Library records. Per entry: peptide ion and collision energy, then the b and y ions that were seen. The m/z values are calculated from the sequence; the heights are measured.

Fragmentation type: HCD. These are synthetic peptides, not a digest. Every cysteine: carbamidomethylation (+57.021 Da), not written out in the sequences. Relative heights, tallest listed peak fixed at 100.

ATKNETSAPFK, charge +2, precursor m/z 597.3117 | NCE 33
- 391.234 | 100 "y3"
- 893.436 | 60 "y8"
- 511.269 | 32 "y9²⁺"
- 147.113 | 27 "y1"
- 650.351 | 24 "y6"
- 779.393 | 24 "y7"
- 294.181 | 23 "y2"
- 462.271 | 18 "y4"
- 549.303 | 14 "y5"
- 1021.531 | 13 "y9"
- 561.793 | 12 "y10²⁺"
- 173.092 | 9 "b2"
- 415.230 | 9 "b4"
- 803.389 | 7 "b8"
- 544.273 | 5 "b5"
- 732.352 | 4 "b7"
- 301.187 | 3 "b3"
- 645.320 | 2 "b6"
- 1047.510 | 1 "b10"
- 1122.579 | 1 "y10"
- 402.198 | 1 "b8²⁺"
- 450.725 | 1 "b9²⁺"
- 900.442 | 1 "b9"

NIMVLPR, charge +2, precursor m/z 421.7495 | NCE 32
- 615.365 | 100 "y5"
- 175.119 | 47 "y1"
- 484.324 | 37 "y4"
- 385.256 | 14 "y3"
- 272.172 | 13 "y2"
- 228.134 | 12 "b2"
- 308.186 | 3 "y5²⁺"

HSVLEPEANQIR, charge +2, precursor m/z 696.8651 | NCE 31
- 827.437 | 100 "y7"
- 225.098 | 64 "b2"
- 1069.564 | 43 "y9"
- 1168.632 | 39 "y10"
- 1255.664 | 34 "y11"
- 566.293 | 30 "b5"
- 956.480 | 29 "y8"
- 324.167 | 22 "b3"
- 437.251 | 16 "b4"
- 601.342 | 10 "y5"
- 175.119 | 9 "y1"
- 288.203 | 3 "y2"
- 730.384 | 2 "y6"
- 414.222 | 2 "y7²⁺"
- 530.305 | 2 "y4"
- 792.389 | 2 "b7"
- 1218.611 | 1 "b11"